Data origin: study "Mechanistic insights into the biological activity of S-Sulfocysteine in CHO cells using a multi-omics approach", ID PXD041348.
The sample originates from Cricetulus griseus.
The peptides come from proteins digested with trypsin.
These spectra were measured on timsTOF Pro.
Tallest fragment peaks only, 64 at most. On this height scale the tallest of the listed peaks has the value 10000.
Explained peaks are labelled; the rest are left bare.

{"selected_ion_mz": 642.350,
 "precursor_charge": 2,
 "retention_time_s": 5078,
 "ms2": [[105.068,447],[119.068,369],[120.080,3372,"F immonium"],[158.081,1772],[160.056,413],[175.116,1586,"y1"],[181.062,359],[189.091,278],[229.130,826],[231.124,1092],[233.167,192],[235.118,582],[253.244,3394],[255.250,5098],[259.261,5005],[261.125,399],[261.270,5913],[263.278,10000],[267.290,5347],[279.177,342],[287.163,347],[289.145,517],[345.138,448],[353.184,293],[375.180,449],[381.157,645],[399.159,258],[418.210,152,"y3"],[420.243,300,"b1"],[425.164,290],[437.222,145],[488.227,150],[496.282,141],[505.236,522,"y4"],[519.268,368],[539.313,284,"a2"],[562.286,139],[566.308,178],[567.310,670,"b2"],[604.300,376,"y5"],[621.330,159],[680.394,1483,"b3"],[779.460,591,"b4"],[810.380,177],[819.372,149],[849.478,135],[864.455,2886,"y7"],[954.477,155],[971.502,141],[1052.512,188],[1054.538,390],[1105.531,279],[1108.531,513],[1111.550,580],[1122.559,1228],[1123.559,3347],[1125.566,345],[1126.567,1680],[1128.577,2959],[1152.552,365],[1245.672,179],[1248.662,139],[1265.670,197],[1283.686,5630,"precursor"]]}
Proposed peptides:
  [TMTpro]-DFLVSQDR [99%]
Modified residues: a TMTpro tag on the N-terminus | Molecular formula: C50[13C]7H91N13[15N]2O18 | Share of listed intensity explained: 23% | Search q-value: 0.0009 | Protein's organism: Cricetulus griseus | Precursor neutral mass: 1282.685 Da | Order not shown by the fragments: Q6-D7